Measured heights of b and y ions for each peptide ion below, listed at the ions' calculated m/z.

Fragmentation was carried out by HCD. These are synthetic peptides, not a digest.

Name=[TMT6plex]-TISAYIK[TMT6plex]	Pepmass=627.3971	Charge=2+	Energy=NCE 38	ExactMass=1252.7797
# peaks
331.218 : 1.000 [b1]
376.276 : 1.000 [y1]
444.302 : 0.440 [b2]
489.360 : 0.470 [y2]
531.334 : 0.400 [b3]
602.371 : 0.490 [b4]
652.423 : 0.360 [y3]
723.460 : 0.190 [y4]
765.434 : 0.480 [b5]
810.492 : 0.400 [y5]
878.518 : 0.200 [b6]
923.576 : 0.210 [y6]

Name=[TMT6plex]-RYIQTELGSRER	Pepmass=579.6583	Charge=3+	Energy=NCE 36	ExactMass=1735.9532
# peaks
175.119 : 1.000 [y1]
193.639 : 0.094 [b1^2]
304.162 : 0.071 [y2]
331.713 : 0.071 [b3^2]
359.204 : 0.694 [y6^2]
386.271 : 0.106 [b1]
395.742 : 0.188 [b4^2]
423.725 : 0.071 [y7^2]
446.266 : 0.094 [b5^2]
474.249 : 0.094 [y8^2]
510.787 : 0.588 [b6^2]
547.295 : 0.094 [y4]
567.329 : 0.165 [b7^2]
595.840 : 0.094 [b8^2]
604.316 : 0.188 [y5]
676.352 : 0.247 [y11^2]
717.400 : 0.400 [y6]
781.928 : 0.659 [b11^2]
846.443 : 0.094 [y7]
947.490 : 0.106 [y8]
1020.568 : 0.353 [b6]

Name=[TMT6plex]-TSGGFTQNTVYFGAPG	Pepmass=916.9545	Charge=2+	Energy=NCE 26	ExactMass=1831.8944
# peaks
173.092 : 1.000 [y2]
244.129 : 0.060 [y3]
448.219 : 0.040 [y5]
679.361 : 0.060 [b5]
780.409 : 0.060 [b6]
908.468 : 0.160 [b7]
1022.510 : 0.050 [b8]
1123.558 : 0.120 [b9]
1222.627 : 0.380 [b10]
1385.690 : 0.160 [b11]
1532.758 : 0.070 [b12]
1589.780 : 0.060 [b13]
1660.817 : 0.270 [b14]

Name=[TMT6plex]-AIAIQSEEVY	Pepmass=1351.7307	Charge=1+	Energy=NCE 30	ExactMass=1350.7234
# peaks
301.207 : 0.380 [b1]
414.291 : 0.540 [b2]
485.328 : 1.000 [b3]
598.413 : 0.750 [b4]
726.471 : 0.510 [b5]
813.503 : 0.170 [b6]
942.546 : 0.250 [b7]
1071.588 : 0.430 [b8]
1170.657 : 0.190 [b9]

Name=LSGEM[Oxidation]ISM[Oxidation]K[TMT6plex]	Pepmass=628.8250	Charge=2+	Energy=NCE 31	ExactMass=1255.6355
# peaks
201.123 : 0.060 [b2]
258.145 : 0.020 [b3]
362.217 : 0.020 [y4^2]
376.276 : 0.270 [y1]
387.187 : 0.090 [b4]
435.735 : 0.140 [y5^2]
500.256 : 0.020 [y6^2]
523.311 : 0.220 [y2]
528.767 : 0.080 [y7^2]
534.223 : 0.170 [b5]
572.283 : 0.110 [y8^2]
610.343 : 1.000 [y3]
647.307 : 0.060 [b6]
723.427 : 0.320 [y4]
870.463 : 0.140 [y5]
999.505 : 0.020 [y6]
1056.527 : 0.030 [y7]
1143.559 : 0.010 [y8]

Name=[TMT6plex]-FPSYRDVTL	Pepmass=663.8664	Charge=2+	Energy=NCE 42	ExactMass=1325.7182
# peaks
132.102 : 0.100 [y1]
233.150 : 0.240 [y2]
377.239 : 1.000 [b1]
440.748 : 0.120 [b5^2]
474.291 : 0.050 [b2]
475.751 : 0.030 [y8^2]
498.261 : 0.390 [b6^2]
547.795 : 0.030 [b7^2]
561.323 : 0.440 [b3]
598.319 : 0.030 [b8^2]
603.346 : 0.040 [y5]
724.387 : 0.150 [b4]
766.409 : 0.070 [y6]
853.441 : 0.040 [y7]
950.494 : 0.380 [y8]
995.515 : 0.030 [b6]

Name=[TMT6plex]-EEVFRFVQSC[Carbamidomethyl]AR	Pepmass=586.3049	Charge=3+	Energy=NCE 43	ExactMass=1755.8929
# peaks
175.119 : 0.690 [y1]
246.156 : 0.160 [y2]
359.213 : 0.300 [b1]
406.187 : 0.110 [y3]
445.750 : 0.320 [b5^2]
488.255 : 1.000 [b2]
493.219 : 0.350 [y4]
512.261 : 0.030 [y8^2]
519.284 : 0.120 [b6^2]
568.819 : 0.190 [b7^2]
585.795 : 0.030 [y9^2]
587.324 : 0.730 [b3]
621.277 : 0.460 [y5]
632.848 : 0.240 [b8^2]
635.330 : 0.150 [y10^2]
676.364 : 0.080 [b9^2]
699.851 : 0.150 [y11^2]
720.346 : 0.350 [y6]
734.392 : 0.200 [b4]
756.379 : 0.060 [b10^2]
867.414 : 0.390 [y7]

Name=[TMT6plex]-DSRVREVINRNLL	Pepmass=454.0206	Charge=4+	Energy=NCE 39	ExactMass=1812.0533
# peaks
132.102 : 0.070 [y1]
245.186 : 0.010 [y2]
281.838 : 0.020 [b5^3]
294.669 : 0.040 [b3^2]
324.852 : 0.050 [b6^3]
345.197 : 1.000 [b1]
357.875 : 0.010 [b7^3]
395.570 : 0.020 [b8^3]
422.254 : 0.020 [b5^2]
433.584 : 0.040 [b9^3]
485.618 : 0.020 [b10^3]
490.295 : 0.540 [y12^3]
523.632 : 0.010 [b11^3]
536.309 : 0.010 [b7^2]
592.851 : 0.010 [b8^2]
613.372 : 0.040 [y10^2]
629.373 : 0.120 [y5]
649.873 : 0.030 [b9^2]
742.457 : 0.040 [y6]
841.525 : 0.020 [y7]

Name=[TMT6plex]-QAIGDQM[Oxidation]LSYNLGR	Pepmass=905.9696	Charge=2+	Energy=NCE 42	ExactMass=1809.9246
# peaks
175.119 : 0.300 [y1]
232.140 : 0.110 [y2]
345.224 : 0.090 [y3]
358.229 : 1.000 [b1]
429.266 : 0.750 [b2]
459.267 : 0.080 [y4]
485.245 : 0.020 [y8^2]
542.350 : 0.280 [b3]
599.371 : 0.100 [b4]
622.331 : 0.110 [y5]
709.363 : 0.070 [y6]
714.398 : 0.380 [b5]
822.447 : 0.080 [y7]
842.457 : 0.150 [b6]
989.492 : 0.020 [b7]

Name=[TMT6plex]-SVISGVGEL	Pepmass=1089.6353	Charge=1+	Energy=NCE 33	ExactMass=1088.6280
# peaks
317.202 : 0.380 [b1]
318.166 : 0.020 [y3]
416.271 : 1.000 [b2]
474.256 : 0.010 [y5]
529.355 : 0.940 [b3]
561.288 : 0.030 [y6]
616.387 : 0.580 [b4]
673.408 : 0.780 [b5]
674.372 : 0.020 [y7]
772.477 : 0.640 [b6]
829.498 : 0.250 [b7]
958.541 : 0.370 [b8]

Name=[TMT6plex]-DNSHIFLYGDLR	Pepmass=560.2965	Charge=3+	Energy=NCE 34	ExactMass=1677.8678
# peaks
175.119 : 0.080 [y1]
288.203 : 0.800 [y2]
342.169 : 1.000 [b4^2]
345.197 : 0.030 [b1]
398.711 : 0.460 [b5^2]
403.230 : 0.010 [y3]
459.240 : 0.060 [b2]
460.251 : 0.080 [y4]
472.245 : 0.300 [b6^2]
528.787 : 0.080 [b7^2]
546.272 : 0.410 [b3]
623.315 : 0.250 [y5]
683.331 : 0.410 [b4]
696.343 : 0.040 [b10^2]
736.399 : 0.240 [y6]
796.415 : 0.040 [b5]
883.467 : 0.480 [y7]
943.484 : 0.010 [b6]
996.551 : 0.090 [y8]

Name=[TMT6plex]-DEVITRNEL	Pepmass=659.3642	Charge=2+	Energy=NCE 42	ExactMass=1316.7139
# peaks
132.102 : 0.040 [y1]
345.197 : 0.410 [b1]
375.187 : 0.030 [y3]
472.274 : 0.250 [b6^2]
474.240 : 0.690 [b2]
529.296 : 0.100 [b7^2]
531.289 : 0.070 [y4]
573.308 : 1.000 [b3]
593.817 : 0.130 [b8^2]
632.336 : 0.120 [y5]
686.392 : 0.600 [b4]
745.420 : 0.090 [y6]
787.440 : 0.160 [b5]
844.489 : 0.140 [y7]
973.531 : 0.300 [y8]

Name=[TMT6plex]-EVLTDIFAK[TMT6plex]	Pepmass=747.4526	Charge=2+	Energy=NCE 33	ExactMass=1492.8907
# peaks
359.213 : 0.500 [b1]
376.276 : 0.350 [y1]
447.313 : 0.360 [y2]
458.281 : 0.520 [b2]
571.365 : 0.430 [b3]
594.381 : 0.470 [y3]
672.413 : 0.160 [b4]
707.465 : 0.560 [y4]
787.440 : 1.000 [b5]
822.492 : 0.210 [y5]
900.524 : 0.330 [b6]
923.540 : 0.460 [y6]
1036.624 : 0.370 [y7]
1047.592 : 0.260 [b7]
1118.630 : 0.160 [b8]
1135.692 : 0.280 [y8]

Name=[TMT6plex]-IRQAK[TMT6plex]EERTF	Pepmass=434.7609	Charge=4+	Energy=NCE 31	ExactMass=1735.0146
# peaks
166.086 : 0.615 [y1]
250.181 : 0.885 [b2^2]
267.134 : 0.250 [y2]
314.211 : 0.240 [b3^2]
343.254 : 0.396 [b1]
352.574 : 0.208 [b5^3]
395.589 : 0.969 [b6^3]
413.229 : 0.125 [y8^3]
438.603 : 0.573 [b7^3]
490.637 : 0.156 [b8^3]
499.355 : 0.177 [b2]
519.793 : 1.000 [y6^2]
552.278 : 0.406 [y4]
555.311 : 0.917 [y7^2]
619.341 : 0.635 [y8^2]
681.320 : 0.365 [y5]